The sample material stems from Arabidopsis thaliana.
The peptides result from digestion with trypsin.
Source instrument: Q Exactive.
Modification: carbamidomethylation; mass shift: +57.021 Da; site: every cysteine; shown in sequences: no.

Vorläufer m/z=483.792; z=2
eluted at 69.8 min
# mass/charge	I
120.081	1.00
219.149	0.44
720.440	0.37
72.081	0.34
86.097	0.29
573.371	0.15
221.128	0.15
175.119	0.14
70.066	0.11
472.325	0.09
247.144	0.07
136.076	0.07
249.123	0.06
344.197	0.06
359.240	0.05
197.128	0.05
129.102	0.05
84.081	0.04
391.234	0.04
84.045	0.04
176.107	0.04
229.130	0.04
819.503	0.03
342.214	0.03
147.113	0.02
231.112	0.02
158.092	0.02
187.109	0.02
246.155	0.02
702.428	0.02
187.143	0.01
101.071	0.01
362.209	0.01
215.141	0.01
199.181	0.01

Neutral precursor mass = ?
Evaluating 2 × (m/z − 1.00728) gives 965.569 Da.

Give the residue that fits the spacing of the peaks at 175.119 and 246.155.
They sit 71.036 apart, and that matches alanine (A) (residue mass 71.037).

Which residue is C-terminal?
It is arginine (R).

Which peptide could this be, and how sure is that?
FVFTIIAR (near certain)

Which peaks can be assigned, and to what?
imm(V) 72.081 | imm(L/I) 86.097 | imm(F) 120.081 | y1-NH3 158.092 | y1 175.119 | TI-CO internal 187.143 | TI-H2O internal 197.128 | TI internal 215.141 | a2 219.149 | FT-CO internal 221.128 | b2-H2O 229.130 | FT-H2O internal 231.112 | y2 246.155 | b2 247.144 | FT internal 249.123 | y3-NH3 342.214 | FTI-H2O internal 344.197 | y3 359.240 | FTI internal 362.209 | y4 472.325 | y5 573.371 | y6-H2O 702.428 | y6 720.440 | y7 819.503

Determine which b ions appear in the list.
b2.